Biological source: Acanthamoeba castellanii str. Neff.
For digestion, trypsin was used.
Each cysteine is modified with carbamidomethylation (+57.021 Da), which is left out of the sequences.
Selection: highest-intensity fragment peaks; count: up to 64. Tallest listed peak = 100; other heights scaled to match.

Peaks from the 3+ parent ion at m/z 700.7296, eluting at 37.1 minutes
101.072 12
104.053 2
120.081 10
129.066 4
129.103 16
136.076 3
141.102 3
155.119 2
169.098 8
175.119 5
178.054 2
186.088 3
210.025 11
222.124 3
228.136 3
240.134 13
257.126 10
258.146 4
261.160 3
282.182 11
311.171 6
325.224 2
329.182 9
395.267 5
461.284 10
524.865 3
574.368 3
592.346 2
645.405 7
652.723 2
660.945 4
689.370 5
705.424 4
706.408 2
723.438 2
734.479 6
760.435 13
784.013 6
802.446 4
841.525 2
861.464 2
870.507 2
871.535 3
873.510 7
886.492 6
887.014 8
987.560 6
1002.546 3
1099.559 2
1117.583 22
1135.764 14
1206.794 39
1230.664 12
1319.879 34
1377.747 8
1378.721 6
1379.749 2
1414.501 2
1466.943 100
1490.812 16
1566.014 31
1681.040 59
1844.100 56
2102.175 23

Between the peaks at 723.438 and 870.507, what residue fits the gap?
The gap amounts to 147.069; the matching residue is phenylalanine (F) at residue mass 147.068.

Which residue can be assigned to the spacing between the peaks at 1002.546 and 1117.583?
With a residue mass of 115.027, aspartate (D) matches the gap of 115.037.

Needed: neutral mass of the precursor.
2099.167 Da, where the mass equals 3 times (m/z − 1.00728).

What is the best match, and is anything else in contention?
EKAPAIIFIDELDAIGTKR - confident

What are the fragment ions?
y1 (175.12), y4 (461.28), y5 (574.37), y6 (645.41), y7 (760.44), y8 (873.51), y9 (1002.55), y10 (1117.58), y11 (1230.66), y12 (1377.75), y12++ (689.37), y13 (1490.81), y14++ (802.45), y16++ (886.49), b2 (258.15), b3 (329.18), b7 (723.44), b8 (870.51), y10-H2O (1099.56), b2-H2O (240.13), b3-H2O (311.17), b6-H2O (592.35), b7-H2O (705.42), b7-NH3 (706.41), internal-PAI (282.18), internal-PAII (395.27), imm(F) (120.08)

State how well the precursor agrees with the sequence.
The calculated value is m/z 700.7282, and the resulting error is +2.1 ppm.

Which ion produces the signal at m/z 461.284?
The annotation at m/z 461.284 is y4, which stands for the last 4 residues (GTKR), charge 1+.